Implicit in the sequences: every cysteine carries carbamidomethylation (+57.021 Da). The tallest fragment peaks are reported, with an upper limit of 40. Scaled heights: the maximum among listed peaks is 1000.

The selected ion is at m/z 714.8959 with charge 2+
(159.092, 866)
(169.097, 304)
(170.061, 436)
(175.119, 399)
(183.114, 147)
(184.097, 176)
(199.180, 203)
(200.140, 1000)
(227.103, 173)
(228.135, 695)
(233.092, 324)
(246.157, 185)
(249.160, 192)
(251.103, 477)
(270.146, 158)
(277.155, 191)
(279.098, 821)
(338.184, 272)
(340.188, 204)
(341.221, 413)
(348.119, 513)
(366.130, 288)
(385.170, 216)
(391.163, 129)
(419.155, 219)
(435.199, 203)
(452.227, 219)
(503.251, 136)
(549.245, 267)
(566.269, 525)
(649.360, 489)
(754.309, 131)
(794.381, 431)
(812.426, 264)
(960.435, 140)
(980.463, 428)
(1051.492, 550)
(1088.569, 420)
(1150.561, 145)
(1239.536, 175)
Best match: NLIYLYPEIYK (prob. 0.90)
Formula: C71H105N13O18 | Calculated mass: 1427.7701 Da | Mass error: +5.0 ppm | Bond coverage: 4 of 10 | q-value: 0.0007
Interpreted peaks:
(159.092, 866) [none]
(169.097, 304) [none]
(170.061, 436) [none]
(175.119, 399) [none]
(183.114, 147) [none]
(184.097, 176) [none]
(199.180, 203) [none]
(200.140, 1000) [a2]
(227.103, 173) [none]
(228.135, 695) [b2]
(233.092, 324) [none]
(246.157, 185) [none]
(249.160, 192) [none]
(251.103, 477) [none]
(270.146, 158) [none]
(277.155, 191) [none]
(279.098, 821) [none]
(338.184, 272) [none]
(340.188, 204) [internal PEI]
(341.221, 413) [b3]
(348.119, 513) [none]
(366.130, 288) [none]
(385.170, 216) [none]
(391.163, 129) [none]
(419.155, 219) [none]
(435.199, 203) [none]
(452.227, 219) [none]
(503.251, 136) [internal LYPE]
(549.245, 267) [none]
(566.269, 525) [none]
(649.360, 489) [y5]
(754.309, 131) [none]
(794.381, 431) [none]
(812.426, 264) [y6]
(960.435, 140) [none]
(980.463, 428) [none]
(1051.492, 550) [none]
(1088.569, 420) [y8]
(1150.561, 145) [none]
(1239.536, 175) [none]

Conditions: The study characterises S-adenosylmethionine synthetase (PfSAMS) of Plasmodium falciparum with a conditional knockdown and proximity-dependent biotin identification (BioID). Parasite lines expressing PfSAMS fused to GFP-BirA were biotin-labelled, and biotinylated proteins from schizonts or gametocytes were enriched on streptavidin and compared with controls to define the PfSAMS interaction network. Enzymatic digestion was performed using trypsin. The method of fragmentation was HCD.